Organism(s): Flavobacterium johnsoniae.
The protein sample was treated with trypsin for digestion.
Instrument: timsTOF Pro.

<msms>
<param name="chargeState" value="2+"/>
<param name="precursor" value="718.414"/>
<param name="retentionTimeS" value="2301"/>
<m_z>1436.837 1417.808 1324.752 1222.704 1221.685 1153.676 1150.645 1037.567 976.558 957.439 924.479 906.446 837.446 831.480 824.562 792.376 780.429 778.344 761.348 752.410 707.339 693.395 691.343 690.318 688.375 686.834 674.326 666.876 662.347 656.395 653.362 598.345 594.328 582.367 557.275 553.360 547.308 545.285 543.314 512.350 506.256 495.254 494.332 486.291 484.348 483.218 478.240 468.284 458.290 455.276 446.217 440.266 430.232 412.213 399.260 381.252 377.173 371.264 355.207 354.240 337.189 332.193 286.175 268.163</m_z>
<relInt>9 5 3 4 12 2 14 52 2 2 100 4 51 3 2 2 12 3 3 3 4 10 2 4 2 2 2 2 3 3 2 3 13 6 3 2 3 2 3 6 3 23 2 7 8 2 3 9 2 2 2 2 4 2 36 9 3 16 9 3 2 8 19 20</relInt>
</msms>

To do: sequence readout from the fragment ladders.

The precursor appears at m/z 718.414 with charge 2+; its neutral mass is 1434.813 Da.

y series, C-terminal end first, starting from the mass of water plus a proton (19.018):
y 332.193: +313.175 = a gap, left open
y 495.254: +163.061 = Y
y 594.328: +99.074 = V
y 693.395: +99.067 = V
y 780.429: +87.034 = S
y 837.446: +57.017 = G
y 924.479: +87.033 = S
y 1037.567: +113.088 = L/I
y 1150.645: +113.078 = L/I
y 1221.685: +71.040 = A
Final y -> MH+: 214.14 = possibly L/I + T

b ladder (N-terminus first), start = proton (1.007):
b 286.175: +285.168 = possibly V + W
b 399.260: +113.085 = L/I
b 512.350: +113.090 = L/I
b 656.395: +144.045 = possibly G + S

Putting the steps together: (214.14 Da)ALLSGSVVY(313.175 Da). This is not a full sequence. Read L as L or I.

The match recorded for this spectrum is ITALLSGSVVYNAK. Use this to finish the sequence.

- IT: calculated 214.132, observed 214.14
- NAK: calculated 313.175, observed 313.175
Peptide mass: 1434.808 Da (calculated).

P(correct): 0.99
Identified fragments:
mz,ion
268.163,b3-H2O
286.175,b3
332.193,y3
371.264,a4
381.252,b4-H2O
399.260,b4
484.348,a5
494.332,b5-H2O
495.254,y4
512.350,b5
594.328,y5
653.362,y13-NH3++
656.395,b7
693.395,y6
780.429,y7
837.446,y8
924.479,y9
1037.567,y10
1150.645,y11
1221.685,y12